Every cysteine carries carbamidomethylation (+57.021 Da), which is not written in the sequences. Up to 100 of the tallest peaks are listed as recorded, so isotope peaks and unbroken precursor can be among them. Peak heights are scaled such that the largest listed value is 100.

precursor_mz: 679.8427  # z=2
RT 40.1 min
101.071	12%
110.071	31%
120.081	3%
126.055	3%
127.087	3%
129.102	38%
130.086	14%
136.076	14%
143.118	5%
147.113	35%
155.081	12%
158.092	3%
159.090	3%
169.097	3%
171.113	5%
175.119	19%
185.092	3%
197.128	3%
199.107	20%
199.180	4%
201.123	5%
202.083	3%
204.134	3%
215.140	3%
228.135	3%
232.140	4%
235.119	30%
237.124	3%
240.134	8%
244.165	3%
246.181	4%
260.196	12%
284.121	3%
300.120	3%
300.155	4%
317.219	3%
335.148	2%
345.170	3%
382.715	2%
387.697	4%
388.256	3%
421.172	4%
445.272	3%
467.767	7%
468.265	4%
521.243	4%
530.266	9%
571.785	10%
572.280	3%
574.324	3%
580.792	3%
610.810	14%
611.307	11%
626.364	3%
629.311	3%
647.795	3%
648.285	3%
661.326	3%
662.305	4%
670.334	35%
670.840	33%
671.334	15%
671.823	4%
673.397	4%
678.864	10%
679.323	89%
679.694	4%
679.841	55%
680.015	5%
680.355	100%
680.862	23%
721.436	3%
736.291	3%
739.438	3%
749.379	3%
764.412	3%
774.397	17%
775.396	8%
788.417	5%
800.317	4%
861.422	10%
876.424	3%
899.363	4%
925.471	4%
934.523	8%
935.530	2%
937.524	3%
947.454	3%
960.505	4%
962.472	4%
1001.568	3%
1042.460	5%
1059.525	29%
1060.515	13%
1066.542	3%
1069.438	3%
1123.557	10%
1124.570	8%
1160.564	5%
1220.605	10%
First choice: TPTPTSPGVCSVR
Confidence: almost certain, 99%
Modified residues: only the fixed ones | Formula: C56H95N17O20S | Calculated mass: 1357.6660 Da | Mass error: +3.6 ppm | Cleavages seen: 8 of 12 | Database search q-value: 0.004 | Protein: Mucin-6 (MUC6, Q6W4X9) | Residues: 2340-2352 | Specificity: one end was not made by the enzyme
Ion assignments: 679.841 is p++ | 1059.525 is y10+ | 199.107 is b2+ | 175.119 is y1+ | 774.397 is y7+ | 861.422 is y8+ | 571.785 is y11-H2O++ | 530.266 is y10++ | 775.396 is y7+ isotope | 171.113 is a2+ | 1160.564 is y11+ | 300.155 is b3+ | 962.472 is y9+ | 387.697 is y7++ | 521.243 is y4+ | 158.092 is y1-NH3+ | 580.792 is y11++ | 629.311 is y12++

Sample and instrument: Peptides were produced with trypsin as the protease.